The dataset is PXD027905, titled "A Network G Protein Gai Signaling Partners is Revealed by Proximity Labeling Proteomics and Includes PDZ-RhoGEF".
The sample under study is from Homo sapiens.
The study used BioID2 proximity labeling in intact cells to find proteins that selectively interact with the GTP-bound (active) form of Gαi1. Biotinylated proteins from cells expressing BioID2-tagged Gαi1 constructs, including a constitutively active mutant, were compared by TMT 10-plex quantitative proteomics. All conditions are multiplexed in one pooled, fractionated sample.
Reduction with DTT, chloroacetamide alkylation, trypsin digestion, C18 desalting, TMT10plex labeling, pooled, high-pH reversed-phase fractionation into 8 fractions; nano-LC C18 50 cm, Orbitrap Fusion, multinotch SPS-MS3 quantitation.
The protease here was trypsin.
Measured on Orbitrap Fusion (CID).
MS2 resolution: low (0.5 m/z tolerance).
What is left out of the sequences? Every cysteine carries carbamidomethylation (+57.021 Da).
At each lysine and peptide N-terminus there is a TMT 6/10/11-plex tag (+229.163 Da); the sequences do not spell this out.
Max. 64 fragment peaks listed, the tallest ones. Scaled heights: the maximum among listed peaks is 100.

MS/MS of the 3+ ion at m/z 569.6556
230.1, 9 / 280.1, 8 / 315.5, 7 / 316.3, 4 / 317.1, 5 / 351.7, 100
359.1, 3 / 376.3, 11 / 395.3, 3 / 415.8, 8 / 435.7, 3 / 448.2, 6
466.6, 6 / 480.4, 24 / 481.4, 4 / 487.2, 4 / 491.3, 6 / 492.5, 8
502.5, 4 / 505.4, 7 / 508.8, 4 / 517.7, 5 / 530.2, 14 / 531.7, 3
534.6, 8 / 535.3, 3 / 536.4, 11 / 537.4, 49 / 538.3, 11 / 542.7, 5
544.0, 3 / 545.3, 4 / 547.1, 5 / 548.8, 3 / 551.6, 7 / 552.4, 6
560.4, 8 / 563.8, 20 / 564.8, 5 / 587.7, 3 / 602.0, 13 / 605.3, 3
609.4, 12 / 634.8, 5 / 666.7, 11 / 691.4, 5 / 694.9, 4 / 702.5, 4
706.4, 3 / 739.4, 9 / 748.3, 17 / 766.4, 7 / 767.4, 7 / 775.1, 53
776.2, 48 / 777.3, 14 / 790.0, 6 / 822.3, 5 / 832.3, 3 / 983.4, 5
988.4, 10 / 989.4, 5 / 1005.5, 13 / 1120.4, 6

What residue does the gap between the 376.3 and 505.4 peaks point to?
A gap of 129.1 fits glutamate (E), residue mass 129.0.

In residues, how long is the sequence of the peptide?
9 amino acid residues.

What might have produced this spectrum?
KDQEGGEEK
Certainty: 0.99

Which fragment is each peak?
ion	m/z
y1	376.3
y2	505.4
y4	691.4
y5	748.3
y7	1005.5
y8	1120.4
b2	702.5
b2 2+	351.7
b4 2+	480.4
b5 2+	508.8
b6 2+	537.4
b7 2+	602.0
b8 2+	666.7
y2-H2O	487.2
p-H2O 3+	563.8

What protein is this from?
Protein diaphanous homolog 1 (DIAPH1, O60610), residues 830 to 838.

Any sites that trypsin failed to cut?
Missed after K1; count 1.

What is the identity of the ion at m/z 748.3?
m/z 748.3 is due to y5, that is, the last 5 residues (GGEEK), charge 1+.